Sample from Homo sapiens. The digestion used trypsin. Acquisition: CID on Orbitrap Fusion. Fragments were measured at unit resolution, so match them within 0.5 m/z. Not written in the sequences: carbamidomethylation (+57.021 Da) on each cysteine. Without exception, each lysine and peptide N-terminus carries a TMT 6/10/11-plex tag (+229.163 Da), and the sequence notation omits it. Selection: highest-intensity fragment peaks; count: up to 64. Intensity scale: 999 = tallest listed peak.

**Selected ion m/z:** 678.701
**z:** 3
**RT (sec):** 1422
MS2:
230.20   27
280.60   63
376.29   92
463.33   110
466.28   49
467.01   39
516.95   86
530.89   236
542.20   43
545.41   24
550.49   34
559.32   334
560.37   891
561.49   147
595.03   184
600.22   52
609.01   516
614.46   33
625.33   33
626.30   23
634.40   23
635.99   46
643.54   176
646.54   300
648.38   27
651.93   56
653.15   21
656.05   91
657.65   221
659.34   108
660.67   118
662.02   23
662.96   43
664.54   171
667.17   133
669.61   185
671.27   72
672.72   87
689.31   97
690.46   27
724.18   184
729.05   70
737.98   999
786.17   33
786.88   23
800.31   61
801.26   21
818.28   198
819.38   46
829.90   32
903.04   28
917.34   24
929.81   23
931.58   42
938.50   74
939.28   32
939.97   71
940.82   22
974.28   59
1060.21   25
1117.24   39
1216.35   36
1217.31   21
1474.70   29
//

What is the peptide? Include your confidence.
RGISSSNEGVEEPSK (prob. 99%)

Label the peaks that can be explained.
376.29 y_1, 463.33 y_2, 466.28 b_7++, 530.89 b_8++, 559.32 b_9++, 560.37 y_3, 561.49 y_3 iso1, 609.01 b_10++, 625.33 b_4-H2O, 643.54 b_4, 664.54 b_11-H2O++, 672.72 precursor-H2O+++, 689.31 y_4, 690.46 y_4 iso1, 737.98 b_12++, 818.28 y_5, 819.38 y_5 iso1, 829.90 b_14++, 917.34 y_6, 931.58 b_7, 1474.70 b_12

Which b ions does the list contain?
b4, b7, b8, b9, b10, b12 and b14.

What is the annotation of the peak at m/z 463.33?
For m/z 463.33, the assignment is y_2: the last 2 residues (SK), charge 1+.

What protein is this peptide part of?
CDKN2A-interacting protein (CDKN2AIP, Q9NXV6), residues 128 to 142.